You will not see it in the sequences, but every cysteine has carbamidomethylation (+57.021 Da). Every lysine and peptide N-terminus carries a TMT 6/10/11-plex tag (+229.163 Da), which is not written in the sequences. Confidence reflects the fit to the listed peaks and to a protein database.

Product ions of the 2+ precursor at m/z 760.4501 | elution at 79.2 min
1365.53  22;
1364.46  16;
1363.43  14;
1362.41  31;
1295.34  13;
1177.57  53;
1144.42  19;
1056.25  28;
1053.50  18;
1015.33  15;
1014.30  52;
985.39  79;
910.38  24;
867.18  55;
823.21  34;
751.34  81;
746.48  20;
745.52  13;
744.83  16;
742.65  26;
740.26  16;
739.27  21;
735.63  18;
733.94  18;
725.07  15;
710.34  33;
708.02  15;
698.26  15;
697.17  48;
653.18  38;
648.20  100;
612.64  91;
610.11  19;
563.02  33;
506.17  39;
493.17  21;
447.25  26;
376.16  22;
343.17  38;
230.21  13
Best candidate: LYFGLSYAK
ID confidence: very high, 99%
Calculated mass: 1518.8852 Da | Cleavages seen: 8 of 8 | Precursor neutral mass: 1518.886 Da | Residues the ladder does not order: none
Ions assigned: b1 = 343.17 | y1 = 376.16 | y2 = 447.25 | b2 = 506.17 | y3 = 610.11 | b3 = 653.18 | y4 = 697.17 | y4 M+1 = 698.26 | b4 = 710.34 | precursor-H2O++ = 751.34 | b5 = 823.21 | y6 = 867.18 | b6 = 910.38 | y7 = 1014.30 | y7 M+1 = 1015.33 | b8 = 1144.42 | y8 = 1177.57

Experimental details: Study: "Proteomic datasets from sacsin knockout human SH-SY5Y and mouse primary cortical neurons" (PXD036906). Organism of origin: Mus musculus. Digestion: trypsin. Dissociation method: CID. Fragments were measured at unit resolution, so match them within 0.5 m/z.